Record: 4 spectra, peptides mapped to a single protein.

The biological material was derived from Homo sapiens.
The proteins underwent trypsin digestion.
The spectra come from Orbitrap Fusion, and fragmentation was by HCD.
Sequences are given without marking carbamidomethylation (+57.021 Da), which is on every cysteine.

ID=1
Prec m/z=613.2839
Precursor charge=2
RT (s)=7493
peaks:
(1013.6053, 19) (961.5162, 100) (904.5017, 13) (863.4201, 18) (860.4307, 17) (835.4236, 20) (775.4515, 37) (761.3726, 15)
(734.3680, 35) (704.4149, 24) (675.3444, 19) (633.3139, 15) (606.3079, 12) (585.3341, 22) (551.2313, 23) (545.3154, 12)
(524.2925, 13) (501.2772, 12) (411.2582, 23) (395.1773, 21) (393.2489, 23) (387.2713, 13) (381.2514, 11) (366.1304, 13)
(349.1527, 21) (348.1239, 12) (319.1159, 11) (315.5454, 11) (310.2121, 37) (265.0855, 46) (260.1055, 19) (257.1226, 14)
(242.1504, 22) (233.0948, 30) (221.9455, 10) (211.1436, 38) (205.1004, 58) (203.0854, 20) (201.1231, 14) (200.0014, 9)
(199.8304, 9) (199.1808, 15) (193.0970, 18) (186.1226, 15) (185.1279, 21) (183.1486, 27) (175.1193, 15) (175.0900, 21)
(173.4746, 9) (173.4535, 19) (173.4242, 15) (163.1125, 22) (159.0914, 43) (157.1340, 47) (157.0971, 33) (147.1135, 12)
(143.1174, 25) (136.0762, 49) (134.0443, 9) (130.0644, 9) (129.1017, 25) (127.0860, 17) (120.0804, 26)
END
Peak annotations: 136.08 = imm Y, 265.09 = y2, 551.23 = b5, 175.09 = a2, 203.09 = b2, 260.11 = b3, 675.34 = y6, 860.43 = b8, 761.37 = b7, 366.13 = y3, 348.12 = y3-H2O, 134.04 = y1
Peptide matches:
1. AMGYQPLVTMD [secure]

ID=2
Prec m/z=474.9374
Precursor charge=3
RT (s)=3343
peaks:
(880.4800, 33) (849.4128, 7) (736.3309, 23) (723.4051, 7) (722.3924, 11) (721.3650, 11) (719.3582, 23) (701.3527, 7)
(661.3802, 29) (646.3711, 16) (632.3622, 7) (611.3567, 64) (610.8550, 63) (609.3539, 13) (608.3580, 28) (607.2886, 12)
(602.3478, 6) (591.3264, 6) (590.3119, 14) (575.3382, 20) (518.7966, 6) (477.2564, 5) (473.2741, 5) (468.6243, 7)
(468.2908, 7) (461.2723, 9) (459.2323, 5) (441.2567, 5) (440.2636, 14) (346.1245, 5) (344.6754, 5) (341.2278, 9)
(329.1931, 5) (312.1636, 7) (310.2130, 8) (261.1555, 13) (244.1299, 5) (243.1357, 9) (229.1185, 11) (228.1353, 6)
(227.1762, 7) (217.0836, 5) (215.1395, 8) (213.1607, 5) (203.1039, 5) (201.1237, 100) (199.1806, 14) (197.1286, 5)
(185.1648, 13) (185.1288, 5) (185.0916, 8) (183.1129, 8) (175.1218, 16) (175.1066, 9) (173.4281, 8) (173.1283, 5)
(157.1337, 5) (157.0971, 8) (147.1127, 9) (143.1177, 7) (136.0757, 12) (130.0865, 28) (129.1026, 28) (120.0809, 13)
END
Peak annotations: 611.36 = y11++ M+1, 610.86 = y11++, 880.48 = y8, 661.38 = y12++, 575.34 = y10++, 175.12 = y1, 646.37 = y6, 120.08 = imm F, 175.11 = a2, 185.09 = b2-H2O, 312.16 = y3-NH3, 518.80 = y9++, 602.35 = y11-NH3++, 329.19 = y3, 441.26 = y12+++, 203.10 = b2, 459.23 = y4-NH3
Peptide matches:
1. TTAIRPHGIFGPR [secure]

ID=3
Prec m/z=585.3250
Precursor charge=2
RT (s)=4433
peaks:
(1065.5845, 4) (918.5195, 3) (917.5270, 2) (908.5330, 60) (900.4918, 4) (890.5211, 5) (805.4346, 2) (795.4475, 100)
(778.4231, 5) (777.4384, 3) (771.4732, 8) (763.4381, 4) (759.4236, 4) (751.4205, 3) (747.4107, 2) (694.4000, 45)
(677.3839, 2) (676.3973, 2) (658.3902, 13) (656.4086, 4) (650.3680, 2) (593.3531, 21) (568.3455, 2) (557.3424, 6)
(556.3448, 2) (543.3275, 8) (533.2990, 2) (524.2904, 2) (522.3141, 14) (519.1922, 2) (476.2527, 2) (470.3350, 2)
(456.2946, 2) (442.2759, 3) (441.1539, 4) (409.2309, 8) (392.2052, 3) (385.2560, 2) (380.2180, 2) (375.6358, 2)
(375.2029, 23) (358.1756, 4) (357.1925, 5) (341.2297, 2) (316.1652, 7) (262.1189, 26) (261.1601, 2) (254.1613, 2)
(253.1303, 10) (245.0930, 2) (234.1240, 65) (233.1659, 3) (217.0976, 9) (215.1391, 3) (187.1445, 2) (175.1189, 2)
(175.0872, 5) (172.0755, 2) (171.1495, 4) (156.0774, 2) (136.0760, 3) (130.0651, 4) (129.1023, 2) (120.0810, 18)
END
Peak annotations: 795.45 = y7, 234.12 = a2, 908.53 = y8, 694.40 = y6, 262.12 = b2, 375.20 = b3, 593.35 = y5, 120.08 = imm F, 522.31 = y4, 253.13 = y2, 409.23 = y3, 890.52 = y8-H2O, 357.19 = b3-H2O, 778.42 = y7-NH3, 358.18 = b3-NH3, 900.49 = b8-NH3, 442.28 = int(TAIR), 233.17 = int(FL-CO), 777.44 = y7-H2O, 392.21 = y3-NH3, 215.14 = int(LT), 156.08 = y1, 917.53 = b8, 341.23 = int(AIR), 254.16 = int(RP), 476.25 = b4, 187.14 = int(LT-CO), 245.09 = b2-NH3, 261.16 = int(FL)
Peptide matches:
1. NFLTTAIRPH [secure]

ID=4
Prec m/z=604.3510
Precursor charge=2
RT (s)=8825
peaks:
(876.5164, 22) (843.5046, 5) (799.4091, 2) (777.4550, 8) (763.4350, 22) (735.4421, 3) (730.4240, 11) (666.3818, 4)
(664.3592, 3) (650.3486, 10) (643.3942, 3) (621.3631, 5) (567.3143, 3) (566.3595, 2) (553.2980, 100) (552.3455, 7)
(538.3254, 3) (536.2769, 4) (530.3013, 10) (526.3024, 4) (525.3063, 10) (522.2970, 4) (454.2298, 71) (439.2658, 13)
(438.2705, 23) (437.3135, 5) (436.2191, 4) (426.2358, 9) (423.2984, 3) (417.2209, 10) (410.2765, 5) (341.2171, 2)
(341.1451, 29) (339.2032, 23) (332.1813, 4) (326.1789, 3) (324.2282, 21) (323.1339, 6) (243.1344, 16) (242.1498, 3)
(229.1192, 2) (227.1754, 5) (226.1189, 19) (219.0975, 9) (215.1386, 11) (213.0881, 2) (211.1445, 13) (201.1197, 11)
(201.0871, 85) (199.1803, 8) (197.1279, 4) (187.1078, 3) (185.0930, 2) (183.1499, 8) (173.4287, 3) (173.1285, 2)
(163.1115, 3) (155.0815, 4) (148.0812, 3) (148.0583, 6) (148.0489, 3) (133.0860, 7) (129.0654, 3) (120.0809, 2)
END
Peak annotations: 553.30 = b5, 201.09 = y2-H2O, 454.23 = b4, 341.15 = b3, 438.27 = int(PQLV), 339.20 = int(PQL), 876.52 = b8, 763.44 = b7, 324.23 = int(PIL), 226.12 = int(PQ), 243.13 = int(IE), 211.14 = int(PI), 215.14 = int(IE-CO), 525.31 = a5, 650.35 = b6, 219.10 = y2, 426.24 = a4, 199.18 = int(IL-CO), 183.15 = int(PI-CO), 323.13 = b3-H2O, 437.31 = int(PILI), 227.18 = int(IL), 536.28 = b5-NH3, 332.18 = y3, 197.13 = int(VP), 436.22 = b4-H2O, 735.44 = a7, 242.15 = int(QL), 423.30 = int(LVPI), 341.22 = int(QLV), 185.09 = a2, 213.09 = b2
Peptide matches:
1. DPQLVPILIEA [secure]

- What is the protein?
  Sterol-4-alpha-carboxylate 3-dehydrogenase, decarboxylating (NSDHL, Q15738).

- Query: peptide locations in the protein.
  NFLTTAIRPH (192-201), TTAIRPHGIFGPR (195-207), DPQLVPILIEA (208-218), AMGYQPLVTMD (346-356).

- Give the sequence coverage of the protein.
  38 out of 373 residues (10%).